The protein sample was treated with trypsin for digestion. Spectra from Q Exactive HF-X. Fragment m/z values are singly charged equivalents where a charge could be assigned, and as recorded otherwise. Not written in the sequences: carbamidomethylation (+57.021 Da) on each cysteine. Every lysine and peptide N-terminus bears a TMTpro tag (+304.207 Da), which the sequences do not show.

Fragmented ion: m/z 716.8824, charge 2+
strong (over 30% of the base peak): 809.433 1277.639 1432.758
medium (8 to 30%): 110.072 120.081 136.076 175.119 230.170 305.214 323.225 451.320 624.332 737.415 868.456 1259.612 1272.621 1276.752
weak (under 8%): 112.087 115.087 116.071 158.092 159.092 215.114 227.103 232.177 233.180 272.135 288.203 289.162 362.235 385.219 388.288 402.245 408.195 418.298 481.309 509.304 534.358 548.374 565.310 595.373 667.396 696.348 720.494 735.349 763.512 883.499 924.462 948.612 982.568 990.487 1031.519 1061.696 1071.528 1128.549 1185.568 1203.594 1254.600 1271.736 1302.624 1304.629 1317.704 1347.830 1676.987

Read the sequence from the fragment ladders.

Precursor m/z 716.8824, charge 2+, neutral mass 1431.750 Da.

y ladder, starting at 19.018 for water plus a proton, read from the C-terminus:
y1 175.119: +156.101 = R
y? 289.162: +114.043 = possibly N, or G + G
y? 402.245: +113.083 = L/I
y? 565.310: +163.065 = Y
y? 696.348: +131.038 = M
y? 809.433: +113.085 = L/I
y? 924.462: +115.029 = D
y? 1071.528: +147.066 = F
What remains between the final y ion and the whole peptide (MH+)? 361.23 = G with the terminal +304.21

In the b series, reading runs from the N-terminus and begins at a proton (1.007):
b1 362.235: +361.228 = G with the terminal +304.21
b2 509.304: +147.069 = F
b3 624.332: +115.028 = D
b4 737.415: +113.083 = L/I
b5 868.456: +131.041 = M
b6 1031.519: +163.063 = Y

Sequence with mass gaps: GFDLMYL[gap 114.043]R. L is written for L/I.

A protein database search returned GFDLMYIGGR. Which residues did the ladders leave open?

- GG: calculated 114.043, observed 114.043
Whole peptide: calculated 1431.751 Da, measured 1431.750.

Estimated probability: 0.99
Ions assigned:
| m/z | ion |
|---|---|
| 112.087 | immonium R-NH3 |
| 120.081 | immonium F |
| 136.076 | immonium Y |
| 158.092 | y1-NH3 |
| 175.119 | y1 |
| 215.114 | y2-NH3 |
| 272.135 | y3-NH3 |
| 289.162 | y3 |
| 305.214 | tag ion |
| 362.235 | b1 |
| 385.219 | y4-NH3 |
| 402.245 | y4 |
| 408.195 | internal LMY |
| 481.309 | a2 |
| 509.304 | b2 |
| 565.310 | y5 |
| 624.332 | b3 |
| 696.348 | y6 |
| 737.415 | b4 |
| 809.433 | y7 |
| 868.456 | b5 |
| 924.462 | y8 |
| 1031.519 | b6 |
| 1071.528 | y9 |
| 1432.758 | p |